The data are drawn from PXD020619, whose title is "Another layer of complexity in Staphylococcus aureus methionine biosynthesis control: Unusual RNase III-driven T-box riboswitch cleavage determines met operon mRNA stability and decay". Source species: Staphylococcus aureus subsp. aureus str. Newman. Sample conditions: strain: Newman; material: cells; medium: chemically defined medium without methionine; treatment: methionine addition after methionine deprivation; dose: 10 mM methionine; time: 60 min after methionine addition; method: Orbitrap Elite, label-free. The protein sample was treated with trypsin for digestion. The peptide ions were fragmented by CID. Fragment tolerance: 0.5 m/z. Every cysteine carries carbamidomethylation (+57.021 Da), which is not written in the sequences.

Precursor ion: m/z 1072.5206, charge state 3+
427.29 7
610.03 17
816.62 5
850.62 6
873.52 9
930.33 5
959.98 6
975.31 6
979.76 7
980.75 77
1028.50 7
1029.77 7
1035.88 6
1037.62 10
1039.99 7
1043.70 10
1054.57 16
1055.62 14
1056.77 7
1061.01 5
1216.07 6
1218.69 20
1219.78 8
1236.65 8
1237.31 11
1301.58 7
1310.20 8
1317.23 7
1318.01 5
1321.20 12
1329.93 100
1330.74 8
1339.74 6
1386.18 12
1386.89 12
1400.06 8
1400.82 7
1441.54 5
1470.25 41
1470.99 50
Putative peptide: EM(ox)PALGEEEQQVINGEQVPELM(ox)THLFSK
Probability: 0.90
Modifications: oxidation on M2 and oxidation on M22; Calculated mass: 3214.5162 Da; Mass error: +7.4 ppm; Backbone bonds with an ion: 11 of 27; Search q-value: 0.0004; Taxon: Staphylococcus aureus; Residues whose order the peaks leave open: P3-A4, E8-Q10, I13-N14, G15-V18, P19-K28
Assigned peaks: 1218.69: y10+, 610.03: y10++, 816.62: y14++, 930.33: y16++, 979.76: y17++, 1043.70: y18++, 1236.65: y21++, 1301.58: y22++, 1329.93: y23++, 1386.18: y24++, 1470.25: y26++, 980.75: y26+++, 1029.77: y27+++, 427.29: b4-H2O+, 1339.74: b12-H2O+, 873.52: b8+ or y15++, 1219.78: y10+ M+1